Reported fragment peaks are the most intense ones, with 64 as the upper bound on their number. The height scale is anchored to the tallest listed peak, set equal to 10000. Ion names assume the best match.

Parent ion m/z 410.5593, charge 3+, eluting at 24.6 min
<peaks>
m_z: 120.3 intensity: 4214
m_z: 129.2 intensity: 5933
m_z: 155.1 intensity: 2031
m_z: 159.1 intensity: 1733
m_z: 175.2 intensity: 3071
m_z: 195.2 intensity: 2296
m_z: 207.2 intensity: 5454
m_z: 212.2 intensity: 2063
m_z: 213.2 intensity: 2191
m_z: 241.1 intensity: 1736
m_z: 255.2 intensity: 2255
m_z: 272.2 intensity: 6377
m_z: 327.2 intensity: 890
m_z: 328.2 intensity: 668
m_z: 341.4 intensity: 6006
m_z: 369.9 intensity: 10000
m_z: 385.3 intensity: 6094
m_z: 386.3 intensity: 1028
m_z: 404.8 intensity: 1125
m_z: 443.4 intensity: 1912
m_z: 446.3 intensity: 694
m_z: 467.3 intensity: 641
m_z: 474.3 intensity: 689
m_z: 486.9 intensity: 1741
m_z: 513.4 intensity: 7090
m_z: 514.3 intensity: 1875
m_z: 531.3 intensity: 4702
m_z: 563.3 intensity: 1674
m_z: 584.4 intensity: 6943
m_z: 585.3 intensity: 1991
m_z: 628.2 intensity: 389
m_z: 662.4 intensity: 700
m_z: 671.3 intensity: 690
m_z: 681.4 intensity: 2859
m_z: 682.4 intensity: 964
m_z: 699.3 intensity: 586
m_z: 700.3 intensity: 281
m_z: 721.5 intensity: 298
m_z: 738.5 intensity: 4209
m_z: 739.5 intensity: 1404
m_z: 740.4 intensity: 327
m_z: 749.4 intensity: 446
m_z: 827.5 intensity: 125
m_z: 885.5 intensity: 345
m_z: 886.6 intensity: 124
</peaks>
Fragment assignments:
175.2 → y1
272.2 → y2
385.3 → y3
513.4 → y4
584.4 → y5
681.4 → y6
341.4 → y6++
738.5 → y7
369.9 → y7++
885.5 → y8
443.4 → y8++
486.9 → y9++
255.2 → y2-NH3
721.5 → y7-NH3
241.1 → b2-NH3
327.2 → b3-H2O
474.3 → b4-H2O
531.3 → b5-H2O
628.2 → b6-H2O
699.3 → b7-H2O
827.5 → b8-H2O
404.8 → precursor-H2O+++
120.3 → imm(F)
386.3 → y3 M+1
514.3 → y4 M+1
585.3 → y5 M+1
682.4 → y6 M+1
739.5 → y7 M+1
886.6 → y8 M+1
Proposed peptide: QESFGPAKLPR 0.99
Theoretical neutral mass: 1228.6564 Da
Matched intensity: 74%
Backbone bonds with an ion: 9 of 10
Protein match: Cdc42 effector protein 3 (CDC42EP3, Q9UKI2)
Location: 132-142
Protein's organism: Homo sapiens

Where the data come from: The sample under study is from Homo sapiens. The study asks whether the two splice isoforms of CDC42, the ubiquitous (CDC42u) and the brain isoform (CDC42b), bind different partners. GFP-tagged constitutively active forms of each isoform, and a GFP-only control, were expressed in HEK cells and pulled down with GFP-Trap beads. Co-precipitated proteins were identified by LC-MS/MS with 4 replicates per condition. Recorded for this sample: strain: HEK; material: cell lysate; extract: GFP-Trap immunoprecipitation, on-bead trypsin/LysC digest; time: 2 days after transfection. Proteins were subjected to digestion with trypsin. Acquired on Orbitrap Fusion with HCD. Low-resolution MS/MS; allow 0.5 m/z on fragment masses.